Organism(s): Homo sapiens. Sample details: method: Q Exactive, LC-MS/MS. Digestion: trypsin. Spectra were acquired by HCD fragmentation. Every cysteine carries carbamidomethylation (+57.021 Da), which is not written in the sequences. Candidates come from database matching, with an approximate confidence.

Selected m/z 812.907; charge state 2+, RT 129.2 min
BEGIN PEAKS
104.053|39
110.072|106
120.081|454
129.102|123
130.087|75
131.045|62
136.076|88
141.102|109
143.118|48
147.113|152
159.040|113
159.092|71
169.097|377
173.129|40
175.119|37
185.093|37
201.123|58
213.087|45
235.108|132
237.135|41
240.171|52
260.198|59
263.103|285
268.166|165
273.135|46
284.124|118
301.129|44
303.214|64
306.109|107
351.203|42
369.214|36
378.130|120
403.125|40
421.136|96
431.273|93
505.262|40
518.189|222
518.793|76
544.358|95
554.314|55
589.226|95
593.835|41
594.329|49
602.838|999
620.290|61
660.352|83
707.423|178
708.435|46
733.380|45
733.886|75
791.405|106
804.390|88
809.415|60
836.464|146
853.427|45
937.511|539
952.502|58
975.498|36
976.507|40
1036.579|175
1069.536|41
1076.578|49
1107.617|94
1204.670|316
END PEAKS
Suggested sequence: [+43.0058]-DFDPAVTEYIQRK
ID confidence: 99%
Mods: carbamylation on the N-terminus; Formula: C72H109N19O24
Identified fragments:
120.08 immonium F
129.10 y1-H2O
130.09 y1-NH3
131.05 a1
136.08 immonium Y
141.10 int PA-CO
147.11 y1
159.04 b1
169.10 int PA
173.13 int VT-CO
185.09 int DP-CO
201.12 int VT
213.09 int DP
235.11 int FD-CO
263.10 int FD
268.17 int PAV
284.12 int DPA
303.21 y2
306.11 b2
369.21 int PAVT
403.13 b3-H2O
421.14 b3
431.27 y3
518.19 b4
518.79 y8^2+
544.36 y4
554.31 y9^2+
589.23 b5
593.84 y10-H2O^2+
594.33 y10-NH3^2+
602.84 y10^2+
660.35 y11^2+
707.42 y5
733.89 y12^2+
804.39 p-NH3^2+
836.46 y6
937.51 y7
1036.58 y8
1107.62 y9
1204.67 y10